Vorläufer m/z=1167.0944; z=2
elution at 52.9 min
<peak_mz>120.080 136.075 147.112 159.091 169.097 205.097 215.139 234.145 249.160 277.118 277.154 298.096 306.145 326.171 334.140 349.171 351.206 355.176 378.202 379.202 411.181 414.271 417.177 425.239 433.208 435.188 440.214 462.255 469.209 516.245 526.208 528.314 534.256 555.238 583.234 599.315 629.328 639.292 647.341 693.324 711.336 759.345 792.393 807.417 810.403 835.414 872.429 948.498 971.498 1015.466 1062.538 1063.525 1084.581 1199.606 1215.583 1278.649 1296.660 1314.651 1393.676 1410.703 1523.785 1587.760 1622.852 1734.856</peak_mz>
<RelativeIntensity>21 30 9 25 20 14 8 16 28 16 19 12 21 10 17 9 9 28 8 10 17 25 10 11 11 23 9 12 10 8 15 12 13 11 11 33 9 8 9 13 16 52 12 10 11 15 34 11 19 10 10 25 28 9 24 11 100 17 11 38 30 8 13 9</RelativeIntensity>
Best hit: YLTGFEVLNPDLVIC(+57.02)HLDSK
Conf.: 99%
Alternatives: none found
Molecular formula: C106H165N25O32S
Calculated mass: 2332.1773 Da
Precursor mass error: -1.3 ppm
Intensity explained: 68%
Bonds covered: 16 of 19
From protein: DNA-directed RNA polymerase subunit alpha (rpoA, A0A2G8I966)
Protein's organism: Prevotella intermedia
Fragment annotation:
- 120.08: imm F
- 136.08: imm Y
- 147.11: y1
- 205.10: internal-GF
- 215.14: internal-LT
- 234.15: y2
- 249.16: a2
- 277.12: internal-FE
- 277.15: b2
- 298.10: internal-C(+57.02)H
- 306.15: internal-TGF
- 326.17: internal-PDL
- 334.14: internal-GFE
- 349.17: y3
- 378.20: b3
- 411.18: internal-IC(+57.02)H
- 425.24: internal-PDLV
- 433.21: internal-GFEV
- 435.19: internal-TGFE
- 440.21: internal-LNPD
- 462.26: y4
- 526.21: internal-C(+57.02)HLD
- 599.32: y5
- 693.32: b6-H2O
- 711.34: b6
- 759.35: y6
- 792.39: b7-H2O
- 810.40: b7
- 872.43: y7
- 971.50: y8
- 1084.58: y9
- 1199.61: y10
- 1278.65: y11-H2O
- 1296.66: y11
- 1393.68: y12-NH3
- 1410.70: y12
- 1523.79: y13
- 1622.85: y14

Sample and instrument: Sample source (organism): Prevotella intermedia ATCC 25611 = DSM 20706. Recorded for this sample: strain: ATCC 25611; medium: brain-heart infusion and tryptic soy broth with hemin, vitamin K and cysteine; time: 24 h growth. The protein sample was treated with trypsin for digestion. Spectrometer: Orbitrap Fusion Lumos.